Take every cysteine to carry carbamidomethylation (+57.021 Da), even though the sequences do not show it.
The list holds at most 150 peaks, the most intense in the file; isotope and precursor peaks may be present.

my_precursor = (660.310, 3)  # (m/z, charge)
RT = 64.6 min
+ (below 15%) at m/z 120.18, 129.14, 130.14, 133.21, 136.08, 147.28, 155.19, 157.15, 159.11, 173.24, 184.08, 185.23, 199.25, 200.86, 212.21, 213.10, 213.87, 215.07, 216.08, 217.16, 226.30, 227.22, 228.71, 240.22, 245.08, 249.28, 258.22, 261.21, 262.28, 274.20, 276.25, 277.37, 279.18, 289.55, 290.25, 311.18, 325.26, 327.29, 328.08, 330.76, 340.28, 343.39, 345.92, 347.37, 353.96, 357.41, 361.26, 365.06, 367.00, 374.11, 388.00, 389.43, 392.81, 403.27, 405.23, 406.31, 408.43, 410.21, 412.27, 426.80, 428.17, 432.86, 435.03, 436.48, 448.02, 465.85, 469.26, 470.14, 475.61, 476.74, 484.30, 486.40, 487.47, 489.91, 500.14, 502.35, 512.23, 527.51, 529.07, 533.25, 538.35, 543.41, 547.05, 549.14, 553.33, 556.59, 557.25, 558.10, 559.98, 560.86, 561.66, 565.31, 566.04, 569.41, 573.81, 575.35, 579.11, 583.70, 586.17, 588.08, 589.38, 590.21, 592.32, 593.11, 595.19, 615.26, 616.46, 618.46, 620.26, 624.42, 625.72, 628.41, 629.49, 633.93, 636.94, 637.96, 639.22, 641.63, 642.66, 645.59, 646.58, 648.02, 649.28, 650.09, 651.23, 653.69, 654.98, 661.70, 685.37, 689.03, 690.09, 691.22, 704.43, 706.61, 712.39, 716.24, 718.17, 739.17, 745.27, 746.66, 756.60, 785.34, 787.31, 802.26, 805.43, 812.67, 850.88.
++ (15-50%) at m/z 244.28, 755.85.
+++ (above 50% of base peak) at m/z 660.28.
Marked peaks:
- 276.25: y2
- 502.35: y4
- 589.38: y5
- 704.43: y6
- 805.43: y7
- 565.31: y10++
- 290.25: b2
- 690.09: b6
- 133.21: a1
- 590.21: y5 13C
- 691.22: b6 13C
Shortlist:
#1 CELSAECPNLTDSLLEK (confidence 99%)
Mods: only the fixed ones
Formula: C81H135N21O32S2
Explained intensity: 11%
Bonds covered: 8 of 16
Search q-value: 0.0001
Precursor neutral mass: 1977.908 Da

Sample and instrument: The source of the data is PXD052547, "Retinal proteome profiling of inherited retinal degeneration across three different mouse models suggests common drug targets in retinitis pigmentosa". The biological material was derived from Mus musculus. Recorded for this sample: material: retina; genotype: RhoP23H/WT heterozygous; health: retinitis pigmentosa model (autosomal dominant). Enzymatic digestion was performed using trypsin. The instrument in this experiment was Orbitrap Fusion Lumos; ions were fragmented by HCD. MS2 resolution: low (0.5 m/z tolerance).